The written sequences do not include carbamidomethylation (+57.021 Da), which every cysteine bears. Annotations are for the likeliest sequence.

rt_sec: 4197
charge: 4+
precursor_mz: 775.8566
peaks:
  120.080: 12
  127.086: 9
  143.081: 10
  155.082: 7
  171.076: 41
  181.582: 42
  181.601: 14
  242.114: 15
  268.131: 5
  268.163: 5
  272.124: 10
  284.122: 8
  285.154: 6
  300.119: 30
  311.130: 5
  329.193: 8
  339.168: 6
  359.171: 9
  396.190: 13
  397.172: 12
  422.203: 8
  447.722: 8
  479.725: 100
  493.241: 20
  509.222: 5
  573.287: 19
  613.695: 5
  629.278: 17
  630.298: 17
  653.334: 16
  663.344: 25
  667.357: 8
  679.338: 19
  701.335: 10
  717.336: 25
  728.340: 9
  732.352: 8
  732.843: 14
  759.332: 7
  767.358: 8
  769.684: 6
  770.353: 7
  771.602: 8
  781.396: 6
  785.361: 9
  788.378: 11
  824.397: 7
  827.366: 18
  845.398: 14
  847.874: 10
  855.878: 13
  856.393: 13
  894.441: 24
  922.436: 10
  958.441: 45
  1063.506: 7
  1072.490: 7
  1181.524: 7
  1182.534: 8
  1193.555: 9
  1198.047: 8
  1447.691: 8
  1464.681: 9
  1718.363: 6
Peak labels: 120.080 = imm F, 127.086 = int PG-CO, 143.081 = int P(ox)G-CO, 155.082 = int PG, 171.076 = int P(ox)G, 242.114 = int P(ox)GA, 268.131 = int GPP(ox), 268.163 = b3, 284.122 = int PGE, 300.119 = int GEP(ox), 329.193 = y3, 339.168 = int PP(ox)GA, 359.171 = y7^2, 396.190 = int P(ox)GPQ, 397.172 = int P(ox)PGE, 422.203 = int PGPP(ox)G, 479.725 = y10^2, 493.241 = int PGPP(ox)GA, 573.287 = y5, 629.278 = y13^2, 630.298 = y6, 663.344 = b8, 717.336 = y7, 770.353 = y8-H2O, 771.602 = precursor-NH3^4, 788.378 = y8, 827.366 = y17^2, 845.398 = y9, 855.878 = y18^2, 958.441 = y10, 1447.691 = b16
Interpretation: GLPGPP(ox)GAP(ox)GPQGFQGP(ox)PGEP(ox)GEP(ox)GASGP(ox)MGPR - 0.10; alternatively GLPGP(ox)PGAP(ox)GPQGFQGPP(ox)GEP(ox)GEP(ox)GASGP(ox)MGPR - 0.10; alternatively GLP(ox)GPPGAP(ox)GPQGFQGP(ox)PGEP(ox)GEP(ox)GASGP(ox)MGPR - 0.05; alternatively another sequence or form - 0.75
These differ only in where the modification sits.
Measured neutral mass: 3099.397 Da

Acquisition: The sample analysed here came from Homo sapiens. Sample details: material: sural nerve tissue, fresh frozen; extract: 8 M urea, Bioruptor sonication. Cleaved with trypsin. Instrument: Orbitrap Eclipse; fragmentation: HCD.